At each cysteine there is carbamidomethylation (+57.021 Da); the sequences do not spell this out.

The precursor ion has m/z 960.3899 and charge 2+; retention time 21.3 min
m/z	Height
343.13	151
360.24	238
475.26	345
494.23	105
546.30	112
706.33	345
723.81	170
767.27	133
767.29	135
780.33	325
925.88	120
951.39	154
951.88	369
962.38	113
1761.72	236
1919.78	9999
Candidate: ASSDDQYSSCLCAN(deam)GRK [fairly confident]
PTMs: deamidation on N14
Error: -6.9 ppm
Matched intensity: 95%
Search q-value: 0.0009
Observed mass: 1918.765 Da
Stretches of unproven order: A1-S2, S3-D4, D5-Y7, S8-L11, G15-K17
Fragment matches: 343.13 -> b4-H2O, 360.24 -> y3, 475.26 -> y4, 546.30 -> y5, 706.33 -> y6, 767.29 -> b7, 780.33 -> y13++, 951.39 -> prec-H2O++, 951.88 -> prec-NH3++, 1761.72 -> y15, 1919.78 -> prec

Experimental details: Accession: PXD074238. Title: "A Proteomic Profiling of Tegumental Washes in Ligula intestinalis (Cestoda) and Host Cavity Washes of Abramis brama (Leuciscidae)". Sample conditions: extract: PBS wash with protease inhibitors. Proteolysis: trypsin. Instrument of acquisition: timsTOF Pro.